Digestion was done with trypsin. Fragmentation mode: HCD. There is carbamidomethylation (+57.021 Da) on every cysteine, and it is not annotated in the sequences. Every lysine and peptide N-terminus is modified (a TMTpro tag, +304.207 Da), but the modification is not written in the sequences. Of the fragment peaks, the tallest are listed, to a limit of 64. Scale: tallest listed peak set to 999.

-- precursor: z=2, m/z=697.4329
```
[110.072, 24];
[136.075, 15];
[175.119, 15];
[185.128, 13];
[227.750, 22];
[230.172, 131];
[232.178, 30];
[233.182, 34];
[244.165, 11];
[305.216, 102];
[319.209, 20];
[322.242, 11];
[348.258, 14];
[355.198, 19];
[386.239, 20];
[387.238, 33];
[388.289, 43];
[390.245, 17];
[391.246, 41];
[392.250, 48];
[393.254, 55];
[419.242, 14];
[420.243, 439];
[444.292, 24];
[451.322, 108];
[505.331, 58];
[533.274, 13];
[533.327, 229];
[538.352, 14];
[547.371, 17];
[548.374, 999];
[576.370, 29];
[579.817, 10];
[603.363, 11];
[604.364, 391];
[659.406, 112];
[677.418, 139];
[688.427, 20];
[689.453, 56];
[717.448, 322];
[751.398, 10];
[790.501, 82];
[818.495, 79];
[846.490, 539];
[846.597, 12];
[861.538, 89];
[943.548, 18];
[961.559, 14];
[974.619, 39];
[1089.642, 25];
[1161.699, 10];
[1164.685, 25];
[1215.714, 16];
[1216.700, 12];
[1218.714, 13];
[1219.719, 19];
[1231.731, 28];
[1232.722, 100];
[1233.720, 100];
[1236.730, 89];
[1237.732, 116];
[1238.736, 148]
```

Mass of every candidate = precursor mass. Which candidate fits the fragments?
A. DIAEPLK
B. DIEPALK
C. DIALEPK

C fits best.

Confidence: confident
Assigned peaks: 185.128 (int. IA) | 305.216 (tag ion) | 387.238 (y4-NH3²⁺) | 392.250 (a1) | 420.243 (b1) | 451.322 (y1) | 505.331 (a2) | 533.327 (b2) | 548.374 (y2) | 576.370 (a3) | 604.364 (b3) | 659.406 (y3-H2O) | 677.418 (y3) | 688.427 (parent-H2O²⁺) | 689.453 (a4) | 717.448 (b4) | 790.501 (y4) | 818.495 (a5) | 846.490 (b5) | 861.538 (y5) | 943.548 (b6) | 974.619 (y6)